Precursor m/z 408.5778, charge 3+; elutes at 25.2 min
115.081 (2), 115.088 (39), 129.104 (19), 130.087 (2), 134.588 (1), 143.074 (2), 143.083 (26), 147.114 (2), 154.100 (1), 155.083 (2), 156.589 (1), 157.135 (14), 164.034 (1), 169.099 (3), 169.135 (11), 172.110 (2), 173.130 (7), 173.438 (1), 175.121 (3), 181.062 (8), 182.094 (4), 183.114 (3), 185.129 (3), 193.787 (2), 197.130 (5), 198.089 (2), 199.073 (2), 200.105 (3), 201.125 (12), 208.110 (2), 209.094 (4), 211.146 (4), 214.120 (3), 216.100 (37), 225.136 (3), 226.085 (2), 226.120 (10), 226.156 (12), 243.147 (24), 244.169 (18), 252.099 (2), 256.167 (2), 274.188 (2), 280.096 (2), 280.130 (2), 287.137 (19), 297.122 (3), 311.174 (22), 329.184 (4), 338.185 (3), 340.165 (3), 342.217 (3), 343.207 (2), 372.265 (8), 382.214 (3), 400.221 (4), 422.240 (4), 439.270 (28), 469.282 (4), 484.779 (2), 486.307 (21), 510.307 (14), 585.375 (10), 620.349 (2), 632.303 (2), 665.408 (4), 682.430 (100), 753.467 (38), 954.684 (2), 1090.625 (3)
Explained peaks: y1 +K at 147.114; y2 +P at 244.169; y3 +K at 372.265; y4 +N at 486.307; y5 +V at 585.375; y6 +P at 682.430; y7 +A at 753.467; y9++ +SQ at 484.779; b2 +AA at 143.083; b3 +L at 256.167; y1-H2O at 129.104; y1-NH3 at 130.087; y2-H2O at 226.156; y4-NH3 at 469.282; y6-NH3 at 665.408; a2 at 115.088; AL-CO internal at 157.135; AP internal at 169.099; PV-CO internal at 169.135; QA-CO internal at 172.110; LS-CO internal at 173.130; LS-H2O internal at 183.114; AL internal at 185.129; PV internal at 197.130; SQ-H2O internal at 198.089; QA internal at 200.105; LS internal at 201.125; VN internal at 214.120; SQ internal at 216.100; NK internal at 243.147; SQA internal at 287.137; PVN internal at 311.174; LSQ internal at 329.184; VNK internal at 342.217; APVN internal at 382.214; ALSQ internal at 400.221; PVNK internal at 439.270
Candidates, best first:
- AALSQAPVNKPK	0.99
Modified residues: none
Chemical formula: C54H94N16O16
Precursor error: +6.7 ppm
Intensity explained: 83%
Bond coverage: 9 of 11
Protein's organism: Homo sapiens
Observed mass: 1222.712 Da
Stretches of unproven order: S4-Q5

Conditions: Origin (species): Homo sapiens. The experiment used HCD for fragmentation.